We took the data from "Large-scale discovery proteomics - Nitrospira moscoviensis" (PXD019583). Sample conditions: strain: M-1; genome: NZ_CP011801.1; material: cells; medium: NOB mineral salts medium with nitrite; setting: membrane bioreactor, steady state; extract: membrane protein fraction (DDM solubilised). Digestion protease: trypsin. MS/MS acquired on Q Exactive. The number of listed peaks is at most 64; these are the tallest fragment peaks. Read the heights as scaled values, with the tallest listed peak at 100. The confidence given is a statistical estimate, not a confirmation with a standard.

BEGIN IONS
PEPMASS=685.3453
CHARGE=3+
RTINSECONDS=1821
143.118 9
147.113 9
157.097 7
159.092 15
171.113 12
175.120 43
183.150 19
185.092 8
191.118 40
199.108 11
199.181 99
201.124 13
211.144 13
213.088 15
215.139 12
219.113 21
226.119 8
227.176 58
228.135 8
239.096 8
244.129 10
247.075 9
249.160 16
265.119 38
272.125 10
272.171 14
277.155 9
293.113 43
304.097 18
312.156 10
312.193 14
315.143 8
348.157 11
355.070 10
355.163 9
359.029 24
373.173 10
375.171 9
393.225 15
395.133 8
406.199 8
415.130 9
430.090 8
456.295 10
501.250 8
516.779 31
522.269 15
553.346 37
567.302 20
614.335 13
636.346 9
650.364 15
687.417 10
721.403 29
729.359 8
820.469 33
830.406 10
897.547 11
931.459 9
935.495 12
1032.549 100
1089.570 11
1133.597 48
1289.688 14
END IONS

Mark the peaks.
143.118: internal-VA-CO | 157.097: internal-GV | 171.113: internal-VA | 175.120: y(1) | 185.092: internal-PD-CO | 191.118: internal-AF-CO | 199.108: internal-TP | 199.181: a(2) | 201.124: internal-VT | 213.088: internal-PD | 219.113: internal-AF | 227.176: b(2) | 247.075: internal-MD | 249.160: internal-LY-CO | 265.119: internal-YE-CO | 272.125: internal-DGV | 277.155: internal-LY | 293.113: internal-YE | 304.097: internal-MDG | 312.156: internal-PDV | 348.157: internal-EAF | 373.173: internal-DGVT | 393.225: y(3) | 406.199: internal-LYE | 516.779: y(9)++ | 522.269: y(4) | 567.302: y(10)++ | 636.346: y(12)-H2O++ | 650.364: y(5) | 721.403: y(6) | 820.469: y(7) | 931.459: b(17)-H2O++ | 935.495: y(8) | 1032.549: y(9) | 1133.597: y(10) | 1289.688: y(12)

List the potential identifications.
ILYEMDGVTPDVAKEAFR (highly likely, 90%)

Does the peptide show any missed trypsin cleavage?
1 in total, after K14.

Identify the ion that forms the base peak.
The peak at m/z 1032.549 is assigned to y(9), which represents the last 9 residues (PDVAKEAFR), charge 1+.

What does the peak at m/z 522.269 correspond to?
The peak at m/z 522.269 belongs to y(4), i.e. the last 4 residues (EAFR), charge 1+.

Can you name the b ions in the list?
b2.